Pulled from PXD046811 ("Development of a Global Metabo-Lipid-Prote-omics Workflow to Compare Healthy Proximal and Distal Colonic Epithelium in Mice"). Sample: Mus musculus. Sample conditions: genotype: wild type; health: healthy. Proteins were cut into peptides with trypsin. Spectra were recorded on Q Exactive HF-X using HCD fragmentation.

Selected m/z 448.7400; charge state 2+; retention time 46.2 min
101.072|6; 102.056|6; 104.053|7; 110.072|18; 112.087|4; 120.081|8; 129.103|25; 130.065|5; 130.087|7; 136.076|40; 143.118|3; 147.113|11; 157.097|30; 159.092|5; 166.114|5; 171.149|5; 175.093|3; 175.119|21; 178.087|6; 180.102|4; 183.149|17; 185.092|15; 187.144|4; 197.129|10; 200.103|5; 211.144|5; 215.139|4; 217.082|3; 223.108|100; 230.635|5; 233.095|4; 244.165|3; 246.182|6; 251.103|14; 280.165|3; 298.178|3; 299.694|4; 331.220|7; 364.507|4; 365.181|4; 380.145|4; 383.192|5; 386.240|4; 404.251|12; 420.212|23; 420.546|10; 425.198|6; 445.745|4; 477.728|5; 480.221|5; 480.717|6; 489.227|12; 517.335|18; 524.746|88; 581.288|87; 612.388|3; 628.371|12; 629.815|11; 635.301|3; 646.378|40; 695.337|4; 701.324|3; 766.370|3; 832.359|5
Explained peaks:
- y1 +K, 147.113
- y2 +V, 246.182
- y4 +GT, 404.251
- y5 +I, 517.335
- y6 +E, 646.378
- b2 +SY, 251.103
- b3 +E, 380.145
- y1-H2O, 129.103
- y1-NH3, 130.087
- y4-H2O, 386.240
- y6-H2O, 628.371
- b2-H2O, 233.095
- a2, 223.108
- Imm-E, 102.056
- Imm-Y, 136.076
Putative IDs:
* SYEIGTVK (almost certain, 99%)
Elemental formula: C40H65N9O14
Calculated mass: 895.4651 Da
Precursor mass error: +0.4 ppm
Matched intensity: 37%
Bonds covered: 5 of 7
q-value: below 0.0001
Source protein: Oxidoreductase NAD-binding domain-containing protein 1 (Oxnad1, Q8VE38)
Observed mass: 895.465 Da
Residues whose order the peaks leave open: S1-Y2, G5-T6